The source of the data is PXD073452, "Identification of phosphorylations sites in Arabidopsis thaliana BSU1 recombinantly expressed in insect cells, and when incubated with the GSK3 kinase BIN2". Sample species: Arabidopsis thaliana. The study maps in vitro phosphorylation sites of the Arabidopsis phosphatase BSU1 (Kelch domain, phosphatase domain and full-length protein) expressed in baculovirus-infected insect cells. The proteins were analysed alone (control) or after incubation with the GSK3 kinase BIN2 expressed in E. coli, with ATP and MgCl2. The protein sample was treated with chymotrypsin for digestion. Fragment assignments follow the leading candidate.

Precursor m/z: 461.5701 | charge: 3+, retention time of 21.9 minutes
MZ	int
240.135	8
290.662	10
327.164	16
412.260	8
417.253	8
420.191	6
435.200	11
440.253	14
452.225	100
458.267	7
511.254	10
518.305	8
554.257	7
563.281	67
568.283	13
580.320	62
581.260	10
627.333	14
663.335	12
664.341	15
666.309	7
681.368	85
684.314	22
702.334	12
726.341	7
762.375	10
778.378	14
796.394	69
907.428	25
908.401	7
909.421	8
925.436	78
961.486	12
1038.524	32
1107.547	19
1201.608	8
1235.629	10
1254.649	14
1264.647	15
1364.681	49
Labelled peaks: b2-H2O (240.135), y4 2+ (290.662), b3-H2O (327.164), y3-NH3 (435.200), b4-H2O (440.253), y3 (452.225), b4 (458.267), y8-NH3 2+ (511.254), y9 2+ (563.281), y4 (580.320), y10 2+ (627.333), y5-NH3 (664.341), y5 (681.368), b6-H2O (684.314), b6 (702.334), y6-H2O (778.378), y6 (796.394), y7-H2O (907.428), y7-NH3 (908.401), y7 (925.436), y8 (1038.524), y9-H2O (1107.547), b10 (1201.608), y10-H2O (1235.629)
Leading candidate: EKSLEDTKNRY (0.99)
PTMs: none
Theoretical neutral mass: 1381.6838 Da
Matched intensity: 78%
Bond coverage: 9 of 10
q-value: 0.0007
Protein's organism: Homo sapiens
Order not shown by the fragments: N9-R10